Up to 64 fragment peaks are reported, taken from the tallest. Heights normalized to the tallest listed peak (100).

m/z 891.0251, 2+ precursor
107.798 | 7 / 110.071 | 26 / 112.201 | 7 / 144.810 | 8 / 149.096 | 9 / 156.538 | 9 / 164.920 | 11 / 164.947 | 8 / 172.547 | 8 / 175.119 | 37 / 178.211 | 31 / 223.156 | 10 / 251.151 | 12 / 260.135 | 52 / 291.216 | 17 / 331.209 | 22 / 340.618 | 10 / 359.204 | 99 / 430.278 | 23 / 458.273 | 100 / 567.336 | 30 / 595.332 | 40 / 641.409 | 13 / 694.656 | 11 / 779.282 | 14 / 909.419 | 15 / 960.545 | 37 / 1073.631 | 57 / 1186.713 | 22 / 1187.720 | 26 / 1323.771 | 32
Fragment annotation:
175.119,y1 +R
960.545,y9
1073.631,y10 +L
1186.713,y11 +I
1323.771,y12 +H
260.135,b1 +(+144.10)-D
359.204,b2 +V
458.273,b3 +V
595.332,b4 +H
331.209,a2
430.278,a3
567.336,a4
223.156,int(HI-CO)
251.151,int(HI)
110.071,immonium H
1187.720,y11 isotope
Putative peptide: (+144.10)-DVVHILSAATQTLLR
Estimated confidence: 0.99
Competing matches: nothing close
Monoisotopic mass: 1780.0329 Da
Mass error: +1.6 ppm
Explained intensity: 78%
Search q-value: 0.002
From protein: Protein DOP1B (Dop1b, Q3UHQ6)
Location: 273-287
Taxon: Mus musculus
Measured neutral mass: 1780.036 Da
Order not fixed by the main ion series: S7-L14

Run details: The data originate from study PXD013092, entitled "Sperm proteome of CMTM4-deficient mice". Source organism: Mus musculus. Enzyme used for proteolysis: trypsin. Tandem mass spectra were obtained on Q Exactive.